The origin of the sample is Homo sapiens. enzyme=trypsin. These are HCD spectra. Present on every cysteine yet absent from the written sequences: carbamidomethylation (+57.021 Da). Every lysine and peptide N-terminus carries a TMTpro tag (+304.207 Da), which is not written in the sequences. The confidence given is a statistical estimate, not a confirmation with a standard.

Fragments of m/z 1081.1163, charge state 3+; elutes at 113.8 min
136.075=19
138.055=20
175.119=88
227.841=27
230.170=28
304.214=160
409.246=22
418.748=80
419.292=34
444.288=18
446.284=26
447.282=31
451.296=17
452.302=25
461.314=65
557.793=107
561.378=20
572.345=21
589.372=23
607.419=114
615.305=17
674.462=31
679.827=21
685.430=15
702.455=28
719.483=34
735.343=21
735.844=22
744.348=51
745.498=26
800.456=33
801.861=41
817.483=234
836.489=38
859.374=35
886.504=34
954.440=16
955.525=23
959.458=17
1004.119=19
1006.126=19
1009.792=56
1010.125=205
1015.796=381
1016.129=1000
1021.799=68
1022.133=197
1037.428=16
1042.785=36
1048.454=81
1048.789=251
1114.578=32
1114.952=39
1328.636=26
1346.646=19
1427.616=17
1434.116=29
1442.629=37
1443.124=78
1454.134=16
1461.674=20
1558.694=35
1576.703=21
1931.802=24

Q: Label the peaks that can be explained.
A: 175.119: y1 | 607.419: y2 | 304.214: y2^2+ | 836.489: y4 | 418.748: y4^2+ | 1114.578: y6 | 557.793: y6^2+ | 615.305: y7^2+ | 679.827: y8^2+ | 744.348: y9^2+ | 801.861: y10^2+ | 859.374: y11^2+ | 461.314: b1 | 589.372: b2 | 702.455: b3 | 817.483: b4 | 409.246: b4^2+ | 735.343: y9-H2O^2+ | 572.345: b2-NH3 | 685.430: b3-NH3 | 800.456: b4-NH3 | 886.504: b5-H3PO4 | 561.378: a2 | 674.462: a3 | 1048.454: parent-H3PO4^3+ | 136.075: imm Y | 735.844: y9-H2O^2+ M+1 | 1048.789: parent-H3PO4^3+ M+1

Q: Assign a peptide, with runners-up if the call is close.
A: RQIDS(ph)S(ph)EEDDDEEDYDNDKR
Chance of being right: 0.99

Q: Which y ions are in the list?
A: y1, y2, y4, y6, y7, y8, y9, y10 and y11.

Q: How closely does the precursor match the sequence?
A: The expected m/z is 1081.1162, making the error +0.1 ppm.